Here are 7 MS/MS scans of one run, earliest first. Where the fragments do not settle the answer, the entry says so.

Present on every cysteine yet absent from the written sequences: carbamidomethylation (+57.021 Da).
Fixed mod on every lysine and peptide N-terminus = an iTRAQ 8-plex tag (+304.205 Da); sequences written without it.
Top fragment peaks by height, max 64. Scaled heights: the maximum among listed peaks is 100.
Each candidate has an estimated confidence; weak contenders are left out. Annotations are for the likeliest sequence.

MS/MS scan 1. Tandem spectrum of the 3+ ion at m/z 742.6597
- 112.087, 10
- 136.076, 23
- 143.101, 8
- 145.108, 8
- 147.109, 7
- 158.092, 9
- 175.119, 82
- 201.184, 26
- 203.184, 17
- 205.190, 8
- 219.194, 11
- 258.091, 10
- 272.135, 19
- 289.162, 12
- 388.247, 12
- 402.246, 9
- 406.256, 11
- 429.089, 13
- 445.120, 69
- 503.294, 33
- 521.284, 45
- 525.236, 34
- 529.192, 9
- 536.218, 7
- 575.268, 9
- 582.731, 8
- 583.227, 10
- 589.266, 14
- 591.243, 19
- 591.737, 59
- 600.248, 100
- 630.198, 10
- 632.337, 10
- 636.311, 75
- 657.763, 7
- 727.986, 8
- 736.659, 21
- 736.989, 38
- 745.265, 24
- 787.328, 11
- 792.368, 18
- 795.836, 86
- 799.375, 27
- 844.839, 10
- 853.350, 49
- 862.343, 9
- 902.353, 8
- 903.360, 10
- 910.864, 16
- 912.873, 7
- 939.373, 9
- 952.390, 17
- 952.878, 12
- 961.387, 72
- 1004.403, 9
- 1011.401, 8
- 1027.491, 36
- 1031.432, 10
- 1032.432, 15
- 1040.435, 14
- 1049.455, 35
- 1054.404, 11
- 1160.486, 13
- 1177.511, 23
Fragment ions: nothing assigned
Candidate: no peptide assigned

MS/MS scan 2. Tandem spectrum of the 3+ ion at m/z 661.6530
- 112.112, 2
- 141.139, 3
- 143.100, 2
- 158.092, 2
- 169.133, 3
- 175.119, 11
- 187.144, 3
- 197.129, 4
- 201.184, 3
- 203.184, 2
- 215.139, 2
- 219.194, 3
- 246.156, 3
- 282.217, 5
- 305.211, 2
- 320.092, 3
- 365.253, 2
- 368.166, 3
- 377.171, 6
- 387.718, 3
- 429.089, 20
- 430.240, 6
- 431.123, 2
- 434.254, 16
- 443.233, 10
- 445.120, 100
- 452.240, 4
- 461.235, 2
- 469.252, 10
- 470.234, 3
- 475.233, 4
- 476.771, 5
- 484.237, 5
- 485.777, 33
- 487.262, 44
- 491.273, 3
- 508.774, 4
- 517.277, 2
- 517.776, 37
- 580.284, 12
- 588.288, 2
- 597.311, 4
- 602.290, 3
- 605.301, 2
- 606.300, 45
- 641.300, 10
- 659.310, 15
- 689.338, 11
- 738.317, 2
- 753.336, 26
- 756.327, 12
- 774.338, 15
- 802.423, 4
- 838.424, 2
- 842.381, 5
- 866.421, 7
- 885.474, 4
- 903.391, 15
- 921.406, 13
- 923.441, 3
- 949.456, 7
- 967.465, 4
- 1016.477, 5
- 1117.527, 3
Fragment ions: 158.092 y1-NH3+ | 175.119 y1+ | 187.144 int(LT-CO) | 197.129 int(LT-H2O) | 215.139 int(LT) | 246.156 y2+ | 305.211 intact tag | 320.092 int(GDM(+15.99)) | 430.240 y4+ | 434.254 b1+ | 469.252 y5-H2O+ | 470.234 y5-NH3+ | 487.262 y5+ | 491.273 b2+ | 588.288 b3-H2O+ | 602.290 y6+ | 606.300 b3+ | 641.300 y7-H2O+ | 659.310 y7+ | 689.338 b4-CH4SO+ | 738.317 y8-H2O+ | 753.336 b4+ | 756.327 y8+ | 802.423 b5-CH4SO+ | 838.424 a5+ | 866.421 b5+ | 903.391 y9+ | 949.456 b6-H2O+ | 967.465 b6+ | 1016.477 y10+ | 1117.527 y11+
Candidate: EGDM(+15.99)LTLFD(-18.01)GDGPSAR, 85%
Cleavages seen: 14 of 15

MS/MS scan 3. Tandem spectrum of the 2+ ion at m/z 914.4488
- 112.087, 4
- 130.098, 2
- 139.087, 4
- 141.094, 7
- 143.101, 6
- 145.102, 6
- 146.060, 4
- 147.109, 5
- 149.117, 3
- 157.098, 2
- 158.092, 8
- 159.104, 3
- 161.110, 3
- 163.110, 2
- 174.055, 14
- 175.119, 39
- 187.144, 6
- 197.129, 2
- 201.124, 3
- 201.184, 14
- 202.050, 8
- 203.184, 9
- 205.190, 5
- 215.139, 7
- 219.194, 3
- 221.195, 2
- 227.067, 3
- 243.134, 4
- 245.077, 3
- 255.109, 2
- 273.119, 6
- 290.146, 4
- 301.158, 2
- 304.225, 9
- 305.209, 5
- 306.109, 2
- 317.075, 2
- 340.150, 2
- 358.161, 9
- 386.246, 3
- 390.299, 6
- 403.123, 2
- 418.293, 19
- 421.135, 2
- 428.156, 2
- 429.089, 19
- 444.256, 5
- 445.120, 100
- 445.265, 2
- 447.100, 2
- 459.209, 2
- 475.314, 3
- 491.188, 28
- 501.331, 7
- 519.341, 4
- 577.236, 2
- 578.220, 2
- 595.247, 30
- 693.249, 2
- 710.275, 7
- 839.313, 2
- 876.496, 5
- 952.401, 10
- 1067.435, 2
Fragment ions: 112.087 Imm-R-NH3 | 158.092 y1-NH3+ | 175.119 y1+ | 273.119 y2-NH3+ | 290.146 y2+ | 305.209 intact tag | 340.150 int(LED-H2O) | 358.161 int(LED) | 390.299 a1+ | 403.123 int(DSW(+31.99)-H2O) | 418.293 b1+ | 421.135 int(DSW(+31.99)) | 459.209 int(TLED) | 491.188 y3-NH3+ | 501.331 b2-H2O+ | 519.341 b2+ | 577.236 y4-H2O+ | 578.220 y4-NH3+ | 595.247 y4+ | 693.249 y5-NH3+ | 710.275 y5+ | 839.313 y6+ | 876.496 b5+ | 952.401 y7+ | 1067.435 y8+
Candidate: LTLEDLEDSW(+31.99)DR, 90%
Cleavages seen: 9 of 11

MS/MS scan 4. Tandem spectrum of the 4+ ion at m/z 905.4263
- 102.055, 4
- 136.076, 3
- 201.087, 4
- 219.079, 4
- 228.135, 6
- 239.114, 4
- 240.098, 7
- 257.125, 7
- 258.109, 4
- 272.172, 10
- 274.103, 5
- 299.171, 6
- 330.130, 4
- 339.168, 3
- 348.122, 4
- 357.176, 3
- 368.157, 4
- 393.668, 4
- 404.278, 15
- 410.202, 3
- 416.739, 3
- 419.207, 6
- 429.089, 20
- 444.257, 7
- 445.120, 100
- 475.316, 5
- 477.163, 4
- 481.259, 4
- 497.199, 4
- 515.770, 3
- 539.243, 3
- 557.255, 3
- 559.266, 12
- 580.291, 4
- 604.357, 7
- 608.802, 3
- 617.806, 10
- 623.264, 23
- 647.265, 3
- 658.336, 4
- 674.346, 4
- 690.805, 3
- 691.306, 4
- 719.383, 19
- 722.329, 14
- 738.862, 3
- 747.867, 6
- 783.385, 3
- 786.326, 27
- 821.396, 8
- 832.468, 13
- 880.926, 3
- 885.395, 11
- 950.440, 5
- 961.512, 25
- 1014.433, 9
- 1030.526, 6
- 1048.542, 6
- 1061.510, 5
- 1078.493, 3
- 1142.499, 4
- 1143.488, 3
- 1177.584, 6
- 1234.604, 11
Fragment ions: 102.055 Imm-E | 136.076 Imm-Y | 272.172 y2+ | 274.103 int(SEG) | 299.171 int(VQA) | 330.130 int(AEE) | 339.168 int(EVQ-H2O) | 348.122 int(M(+15.99)AE) | 357.176 int(EVQ) | 393.668 y6++ | 404.278 b1+ | 475.316 b2+ | 477.163 int(M(+15.99)AEE) | 604.357 b3+ | 623.264 y5+ | 690.805 y11-H2O++ | 691.306 y11-H2O++ isotope | 719.383 b4+ | 786.326 y6+ | 832.468 b5+ | 885.395 y7+ | 961.512 b6+ | 1014.433 y8+ | 1030.526 b7-H2O+ | 1048.542 b7+ | 1142.499 y9+ | 1143.488 y9+ isotope | 1177.584 b8+ | 1234.604 b9+
Candidate: VAEDLESEGLM(+15.99)AEEVQAVQQQEVYGMM(+31.99)PR, 55%; or VAEDLESEGLM(+15.99)AEEVQAVQQQEVYGM(+31.99)MPR, 30%

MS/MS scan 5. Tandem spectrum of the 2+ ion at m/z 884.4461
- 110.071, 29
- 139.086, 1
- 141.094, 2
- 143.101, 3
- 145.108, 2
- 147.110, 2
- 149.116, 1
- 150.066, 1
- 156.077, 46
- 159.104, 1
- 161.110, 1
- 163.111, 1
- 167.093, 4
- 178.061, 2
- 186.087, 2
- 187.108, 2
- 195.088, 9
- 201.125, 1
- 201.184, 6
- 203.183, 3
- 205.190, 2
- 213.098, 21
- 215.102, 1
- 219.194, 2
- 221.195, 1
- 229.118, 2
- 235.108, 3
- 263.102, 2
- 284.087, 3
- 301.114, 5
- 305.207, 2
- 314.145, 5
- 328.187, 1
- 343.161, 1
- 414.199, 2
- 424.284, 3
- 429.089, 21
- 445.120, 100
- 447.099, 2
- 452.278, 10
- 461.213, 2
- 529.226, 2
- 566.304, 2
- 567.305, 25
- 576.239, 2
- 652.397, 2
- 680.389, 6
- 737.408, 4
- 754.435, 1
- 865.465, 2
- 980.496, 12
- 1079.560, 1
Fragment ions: 110.071 Imm-H | 156.077 y1+ | 186.087 int(GQ) | 187.108 int(DV-CO) | 195.088 y2-H2O+ | 201.125 int(DL-CO) | 213.098 y2+ | 215.102 int(DV) | 229.118 int(DL) | 235.108 int(DF-CO) | 263.102 int(DF) | 301.114 int(GQD) | 305.207 intact tag | 314.145 y3+ | 328.187 int(DVI) | 343.161 int(QDV) | 414.199 int(DLGQ) | 424.284 a1+ | 452.278 b1+ | 461.213 y4+ | 567.305 b2+ | 576.239 y5+ | 652.397 a3+ | 680.389 b3+ | 737.408 b4+ | 865.465 b5+ | 980.496 b6+ | 1079.560 b7+
Candidate: FDLGQDVIDFTGH, 99%
Cleavages seen: 12 of 12

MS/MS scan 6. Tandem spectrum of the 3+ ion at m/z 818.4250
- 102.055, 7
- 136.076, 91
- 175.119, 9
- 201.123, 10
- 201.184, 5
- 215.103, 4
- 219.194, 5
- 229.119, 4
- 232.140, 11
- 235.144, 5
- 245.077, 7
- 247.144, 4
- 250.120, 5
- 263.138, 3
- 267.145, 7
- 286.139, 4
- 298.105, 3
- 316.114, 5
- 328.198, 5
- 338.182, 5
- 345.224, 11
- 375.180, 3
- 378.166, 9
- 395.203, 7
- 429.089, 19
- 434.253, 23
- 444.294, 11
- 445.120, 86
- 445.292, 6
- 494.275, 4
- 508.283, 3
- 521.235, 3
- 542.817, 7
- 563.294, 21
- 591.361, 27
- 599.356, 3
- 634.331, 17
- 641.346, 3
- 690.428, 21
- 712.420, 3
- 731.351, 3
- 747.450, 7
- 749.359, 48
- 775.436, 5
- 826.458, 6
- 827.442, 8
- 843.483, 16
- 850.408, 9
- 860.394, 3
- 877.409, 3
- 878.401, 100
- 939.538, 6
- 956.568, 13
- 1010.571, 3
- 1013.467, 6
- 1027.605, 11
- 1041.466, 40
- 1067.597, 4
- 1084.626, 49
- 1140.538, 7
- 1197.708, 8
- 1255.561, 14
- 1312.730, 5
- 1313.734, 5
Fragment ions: 102.055 Imm-E | 136.076 Imm-Y | 175.119 y1+ | 201.123 int(DI-CO) | 215.103 int(VD) | 229.119 int(DI) | 232.140 y2+ | 235.144 int(YV-CO) | 245.077 int(DE) | 247.144 int(VF) | 263.138 int(YV) | 286.139 int(DIG) | 298.105 int(EAD-H2O) | 316.114 int(EAD) | 328.198 y3-NH3+ | 345.224 y3+ | 378.166 int(YVD) | 434.253 b1+ | 444.294 y4+ | 445.292 y4+ isotope | 563.294 b2+ | 591.361 y5+ | 634.331 b3+ | 690.428 y6+ | 731.351 b4-H2O+ | 747.450 y7+ | 749.359 b4+ | 827.442 y8-NH3+ | 850.408 a5+ | 860.394 b5-H2O+ | 878.401 b5+ | 1013.467 a6+ | 1041.466 b6+ | 1140.538 b7+ | 1255.561 b8+ | 1313.734 y13+
Candidate: EEADEYVDIGALN(-17.03)GVFVLGR, 75%

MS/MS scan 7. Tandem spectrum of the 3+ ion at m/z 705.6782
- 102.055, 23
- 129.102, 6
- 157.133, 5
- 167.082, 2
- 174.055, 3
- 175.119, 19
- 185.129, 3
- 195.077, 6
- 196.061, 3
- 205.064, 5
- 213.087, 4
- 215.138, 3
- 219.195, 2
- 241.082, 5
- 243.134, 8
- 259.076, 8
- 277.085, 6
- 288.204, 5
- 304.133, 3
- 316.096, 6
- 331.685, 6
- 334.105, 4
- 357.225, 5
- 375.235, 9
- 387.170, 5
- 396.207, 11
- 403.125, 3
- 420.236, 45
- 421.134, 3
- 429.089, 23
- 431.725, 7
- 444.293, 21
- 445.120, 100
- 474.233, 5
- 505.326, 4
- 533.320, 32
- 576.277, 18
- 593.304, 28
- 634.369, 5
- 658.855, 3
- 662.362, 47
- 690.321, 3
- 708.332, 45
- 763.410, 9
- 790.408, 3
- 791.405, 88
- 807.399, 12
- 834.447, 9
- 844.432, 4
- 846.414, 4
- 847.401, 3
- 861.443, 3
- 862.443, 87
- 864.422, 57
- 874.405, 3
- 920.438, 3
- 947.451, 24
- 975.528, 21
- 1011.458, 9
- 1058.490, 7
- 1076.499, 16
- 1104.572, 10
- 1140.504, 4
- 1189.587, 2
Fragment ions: 102.055 Imm-E | 157.133 int(AL-CO) | 175.119 y1+ | 185.129 int(AL) | 205.064 int(M(+15.99)G) | 215.138 int(LE-CO) | 243.134 int(LE) | 259.076 int(EM(+15.99)-H2O) | 277.085 int(EM(+15.99)) | 288.204 y2+ | 304.133 int(M(+15.99)GV) | 334.105 int(DW(+31.99)) | 357.225 y3-H2O+ | 375.235 y3+ | 403.125 int(DW(+31.99)S-H2O) | 420.236 b1+ | 421.134 int(DW(+31.99)S) | 505.326 a2+ | 533.320 b2+ | 576.277 y4-NH3+ | 593.304 y4+ | 634.369 a3+ | 662.362 b3+ | 690.321 y5-H2O+ | 708.332 y5+ | 763.410 a4+ | 791.405 b4+ | 807.399 y6+ | 834.447 a5+ | 844.432 b5-H2O+ | 846.414 y7-H2O+ | 847.401 y7-NH3+ | 862.443 b5+ | 864.422 y7+ | 947.451 y8-CH4SO+ | 975.528 b6+ | 1011.458 y8+ | 1076.499 y9-CH4SO+ | 1104.572 b7+ | 1140.504 y9+ | 1189.587 y10-CH4SO+
Candidate: DLEEALEM(+15.99)GVDW(+31.99)SLR, 90%
Cleavages seen: 14 of 14

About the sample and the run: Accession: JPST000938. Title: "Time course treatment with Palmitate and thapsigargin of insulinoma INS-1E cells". The sample analysed here came from Rattus rattus. Proteolysis was carried out with trypsin. Spectra were acquired by HCD fragmentation; the instrument was LTQ Orbitrap Velos.